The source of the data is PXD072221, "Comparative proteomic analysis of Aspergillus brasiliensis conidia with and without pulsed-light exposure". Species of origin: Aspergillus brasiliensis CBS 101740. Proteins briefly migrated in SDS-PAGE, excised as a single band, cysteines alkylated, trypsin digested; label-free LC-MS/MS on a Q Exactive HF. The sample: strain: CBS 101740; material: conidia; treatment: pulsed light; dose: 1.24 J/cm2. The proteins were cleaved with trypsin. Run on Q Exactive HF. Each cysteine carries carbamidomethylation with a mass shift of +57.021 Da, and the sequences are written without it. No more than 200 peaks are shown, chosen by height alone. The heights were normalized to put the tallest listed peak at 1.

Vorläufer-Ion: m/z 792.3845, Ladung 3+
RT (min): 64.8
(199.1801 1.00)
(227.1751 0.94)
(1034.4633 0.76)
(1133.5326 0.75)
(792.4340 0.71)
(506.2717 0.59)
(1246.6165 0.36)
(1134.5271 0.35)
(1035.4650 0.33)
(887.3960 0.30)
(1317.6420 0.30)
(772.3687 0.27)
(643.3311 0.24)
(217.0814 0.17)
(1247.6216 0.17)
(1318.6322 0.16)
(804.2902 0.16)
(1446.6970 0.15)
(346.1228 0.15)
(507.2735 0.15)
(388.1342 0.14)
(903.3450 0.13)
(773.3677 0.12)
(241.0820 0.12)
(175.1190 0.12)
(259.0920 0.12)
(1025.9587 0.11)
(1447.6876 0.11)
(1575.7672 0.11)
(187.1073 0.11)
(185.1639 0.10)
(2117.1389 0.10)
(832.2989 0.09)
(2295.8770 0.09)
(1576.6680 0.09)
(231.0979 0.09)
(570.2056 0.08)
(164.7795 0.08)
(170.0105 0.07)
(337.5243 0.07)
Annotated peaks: 175.1190 = y1 +R, 506.2717 = y4 +PYA, 643.3311 = y5 +H, 772.3687 = y6 +E, 887.3960 = y7 +D, 1034.4633 = y8 +F, 1133.5326 = y9 +V, 1246.6165 = y10 +I, 1317.6420 = y11 +A, 1446.6970 = y12 +E, 227.1751 = b2 +IL, 199.1801 = a2, 187.1073 = int. VS, 217.0814 = int. SE, 231.0979 = int. EE-CO, 241.0820 = int. EE-H2O, 259.0920 = int. EE, 346.1228 = int. SEE, 388.1342 = int. EEE, 507.2735 = y4 M+1, 773.3677 = y6 M+1, 1035.4650 = y8 M+1, 1134.5271 = y9 M+1, 1247.6216 = y10 M+1
Possible sequences:
* ILVSEEEEEAIVFDEHPYAR 0.99
Modifications: none
Elemental formula: C106H159N25O37
Precursor error: -0.5 ppm
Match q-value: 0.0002
Protein match: Fructose-1,6-bisphosphatase (ASPBRDRAFT_126596, A0A1L9UH61)
Residues: 105-124
Order taken from the database: V3-E8, P17-A19